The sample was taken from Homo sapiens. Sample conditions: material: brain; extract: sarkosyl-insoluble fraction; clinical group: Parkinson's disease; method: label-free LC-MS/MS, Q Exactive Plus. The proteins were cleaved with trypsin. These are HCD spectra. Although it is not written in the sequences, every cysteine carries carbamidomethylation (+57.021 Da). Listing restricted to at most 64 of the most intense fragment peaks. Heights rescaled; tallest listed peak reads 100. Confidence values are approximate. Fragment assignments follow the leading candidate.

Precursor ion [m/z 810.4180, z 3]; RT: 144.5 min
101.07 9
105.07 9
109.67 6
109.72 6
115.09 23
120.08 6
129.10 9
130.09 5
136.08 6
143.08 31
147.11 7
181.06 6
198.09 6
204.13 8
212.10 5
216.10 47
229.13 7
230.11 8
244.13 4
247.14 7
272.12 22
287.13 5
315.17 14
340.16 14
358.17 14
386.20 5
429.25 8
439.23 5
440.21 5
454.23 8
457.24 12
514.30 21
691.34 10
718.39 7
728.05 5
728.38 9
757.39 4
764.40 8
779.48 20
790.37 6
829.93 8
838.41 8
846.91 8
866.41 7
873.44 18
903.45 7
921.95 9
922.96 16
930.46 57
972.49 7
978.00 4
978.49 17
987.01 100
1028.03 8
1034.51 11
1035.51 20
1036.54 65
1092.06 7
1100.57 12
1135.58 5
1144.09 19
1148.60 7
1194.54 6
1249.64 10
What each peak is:
imm. Q	101.07
a2	115.09
y1-H2O	129.10
y1-NH3	130.09
imm. Y	136.08
b2	143.08
y1	147.11
internal-SQ-H2O	198.09
b3-H2O	212.10
internal-SQ	216.10
b3	230.11
internal-ASQ	287.13
internal-SQV	315.17
b4-H2O	340.16
b4	358.17
internal-ASQV	386.20
a5	429.25
b5-H2O	439.23
b5-NH3	440.21
b5	457.24
y11²⁺	764.40
y6	779.48
y12²⁺	829.93
y13²⁺	873.44
y14-NH3²⁺	921.95
y14²⁺	930.46
y15-H2O²⁺	978.00
y15-NH3²⁺	978.49
y15²⁺	987.01
y16-NH3²⁺	1028.03
y16²⁺	1036.54
y17-NH3²⁺	1092.06
y17²⁺	1100.57
y18-NH3²⁺	1135.58
y18²⁺	1144.09
Peptide call: AASQVLNSMWQYRDLRSLYK (almost certain, 99%)
Precursor mass error: +0.0 ppm
Explained intensity: 70%
Protein match: Catenin delta-2 (CTNND2, Q9UQB3)
Protein positions: 1008-1027
Measured neutral mass: 2428.232 Da
Order not shown by the fragments: W10-D14, L15-Y19